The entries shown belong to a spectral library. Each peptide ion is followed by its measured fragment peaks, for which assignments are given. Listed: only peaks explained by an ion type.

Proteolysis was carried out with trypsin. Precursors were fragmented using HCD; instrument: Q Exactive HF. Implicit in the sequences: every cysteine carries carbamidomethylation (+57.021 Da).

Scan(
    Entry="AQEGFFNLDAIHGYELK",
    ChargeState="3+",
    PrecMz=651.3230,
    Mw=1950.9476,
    x=[101.07, 120.08, 129.10, 130.09, 136.08, 147.11, 183.08, 200.10, 260.20, 329.14, 334.14, 373.69, 710.37, 746.38, 812.40, 859.47, 868.43, 876.93, 930.51, 1045.54, 1158.62, 1272.66],
    rel=[8, 79, 27, 20, 22, 33, 72, 100, 45, 18, 8, 8, 26, 50, 9, 9, 8, 18, 21, 47, 7, 24],
    ann=["imm Q", "imm F", "y1-18", "y1-17", "imm Y", "y1", "b2-17", "b2", "y2", "b3", "internal EGF", "y6^2", "y12^2", "y6", "y14^2", "y7", "y15-17^2", "y15^2", "y8", "y9", "y10", "y11"]
)
Reliability: confident, 98%